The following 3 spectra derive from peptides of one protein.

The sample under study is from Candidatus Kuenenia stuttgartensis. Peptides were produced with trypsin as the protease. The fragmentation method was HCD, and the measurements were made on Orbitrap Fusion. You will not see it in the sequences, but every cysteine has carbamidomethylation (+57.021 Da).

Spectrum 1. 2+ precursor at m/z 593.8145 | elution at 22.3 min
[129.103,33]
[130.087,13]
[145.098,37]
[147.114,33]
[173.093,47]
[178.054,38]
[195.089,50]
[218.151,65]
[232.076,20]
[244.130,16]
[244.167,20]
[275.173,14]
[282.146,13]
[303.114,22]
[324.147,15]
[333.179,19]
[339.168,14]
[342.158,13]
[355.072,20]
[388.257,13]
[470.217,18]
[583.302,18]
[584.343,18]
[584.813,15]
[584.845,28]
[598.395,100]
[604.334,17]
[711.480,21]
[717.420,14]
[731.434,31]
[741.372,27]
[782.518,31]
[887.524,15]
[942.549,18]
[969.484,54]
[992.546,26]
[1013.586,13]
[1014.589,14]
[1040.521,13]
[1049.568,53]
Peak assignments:
147.114	y1 +K
218.151	y2 +A
333.179	y3 +D
604.334	y6 +SAL
717.420	y7 +L
992.546	y9 +FQ
1049.568	y10 +G
195.089	b2 +HG
342.158	b3 +F
470.217	b4 +Q
583.302	b5 +L
741.372	b7 +SA
969.484	b9 +LD
1040.521	b10 +A
129.103	y1-H2O
130.087	y1-NH3
324.147	b3-H2O
584.813	parent-H2O(2+)
Best match: HGFQLSALDAK
Match probability: 0.99
Another precursor seems to contribute: TAACAIPLIQK, 2+, precursor 593.34. Ions: b2 173.093, b3 244.130, y2 275.173, y3 388.257, y5 598.395, y6 711.480, y7 782.518, y8 942.549, y9 1013.586

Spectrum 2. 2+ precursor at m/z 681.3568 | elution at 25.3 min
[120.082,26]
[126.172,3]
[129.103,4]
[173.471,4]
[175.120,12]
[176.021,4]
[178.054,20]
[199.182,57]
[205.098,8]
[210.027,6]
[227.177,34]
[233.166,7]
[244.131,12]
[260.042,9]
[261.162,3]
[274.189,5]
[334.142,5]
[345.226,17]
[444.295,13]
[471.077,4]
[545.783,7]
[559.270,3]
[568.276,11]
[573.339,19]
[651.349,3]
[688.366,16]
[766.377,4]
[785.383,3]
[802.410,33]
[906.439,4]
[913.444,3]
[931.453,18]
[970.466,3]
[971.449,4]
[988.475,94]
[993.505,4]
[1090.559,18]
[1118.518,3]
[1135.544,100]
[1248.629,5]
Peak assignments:
175.120	y1 +R
274.189	y2 +V
345.226	y3 +A
444.295	y4 +V
573.339	y5 +E
688.366	y6 +D
802.410	y7 +N
931.453	y8 +E
988.475	y9 +G
1135.544	y10 +F
568.276	y10(2+)
1248.629	y11 +L
227.177	b2 +LL
785.383	y7-NH3
913.444	y8-H2O
970.466	y9-H2O
971.449	y9-NH3
1118.518	y10-NH3
559.270	y10-H2O(2+)
199.182	a2
205.098	int FG
233.166	int LF-CO
261.162	int LF
334.142	int FGE
120.082	imm(F)
Best match: LLFGENDEVAVR
Match probability: 0.99

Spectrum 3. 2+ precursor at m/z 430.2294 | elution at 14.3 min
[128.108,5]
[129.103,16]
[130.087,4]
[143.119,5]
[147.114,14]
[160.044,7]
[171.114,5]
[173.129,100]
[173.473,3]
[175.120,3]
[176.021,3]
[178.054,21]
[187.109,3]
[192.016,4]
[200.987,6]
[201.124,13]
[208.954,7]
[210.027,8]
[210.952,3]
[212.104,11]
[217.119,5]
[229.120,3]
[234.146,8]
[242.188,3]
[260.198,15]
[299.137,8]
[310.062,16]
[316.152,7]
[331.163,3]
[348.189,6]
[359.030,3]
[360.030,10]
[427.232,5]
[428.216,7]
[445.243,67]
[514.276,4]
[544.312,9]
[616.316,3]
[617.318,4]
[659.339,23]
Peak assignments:
147.114	y1 +K
234.146	y2 +S
348.189	y3 +N
445.243	y4 +P
544.312	y5 +V
659.339	y6 +D
201.124	b2 +SI
316.152	b3 +D
129.103	y1-H2O
130.087	y1-NH3
217.119	y2-NH3
331.163	y3-NH3
427.232	y4-H2O
428.216	y4-NH3
173.129	a2
212.104	int PN
229.120	int ID
299.137	int PNS
Best match: SIDVPNSK
Match probability: 0.99

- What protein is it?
  Exported protein (KsCSTR_07840, Q1PZG0, Kuenenia stuttgartiensis).

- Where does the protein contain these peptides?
  HGFQLSALDAK (93-103), SIDVPNSK (193-200), LLFGENDEVAVR (203-214).

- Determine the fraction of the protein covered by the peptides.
  Together they cover 31 out of 293 residues (11%).